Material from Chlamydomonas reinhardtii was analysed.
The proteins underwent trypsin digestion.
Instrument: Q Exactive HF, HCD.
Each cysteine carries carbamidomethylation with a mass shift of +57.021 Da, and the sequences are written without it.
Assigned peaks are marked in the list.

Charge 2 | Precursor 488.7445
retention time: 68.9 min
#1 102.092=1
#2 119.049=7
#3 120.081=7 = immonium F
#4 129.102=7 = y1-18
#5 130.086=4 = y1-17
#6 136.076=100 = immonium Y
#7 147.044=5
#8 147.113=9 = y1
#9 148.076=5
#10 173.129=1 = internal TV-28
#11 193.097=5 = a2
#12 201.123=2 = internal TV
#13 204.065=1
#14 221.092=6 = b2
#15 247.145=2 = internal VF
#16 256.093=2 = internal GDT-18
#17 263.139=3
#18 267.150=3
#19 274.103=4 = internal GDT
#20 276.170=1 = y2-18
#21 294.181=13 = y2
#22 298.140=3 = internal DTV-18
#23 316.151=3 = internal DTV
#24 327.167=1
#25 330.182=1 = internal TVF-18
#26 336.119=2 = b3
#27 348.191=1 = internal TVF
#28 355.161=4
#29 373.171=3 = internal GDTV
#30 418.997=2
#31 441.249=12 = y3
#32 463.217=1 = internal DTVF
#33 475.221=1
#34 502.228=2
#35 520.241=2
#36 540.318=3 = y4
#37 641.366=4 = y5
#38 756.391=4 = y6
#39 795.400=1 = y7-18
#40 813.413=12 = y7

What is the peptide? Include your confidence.
YGDTVFFK (99%)

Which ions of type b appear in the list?
b2 and b3.

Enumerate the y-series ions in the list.
y1, y2, y3, y4, y5, y6 and y7.

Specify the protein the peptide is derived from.
MIR domain-containing protein (CHLRE_16g665450v5, A0A2K3CTW4), residues 17 to 24.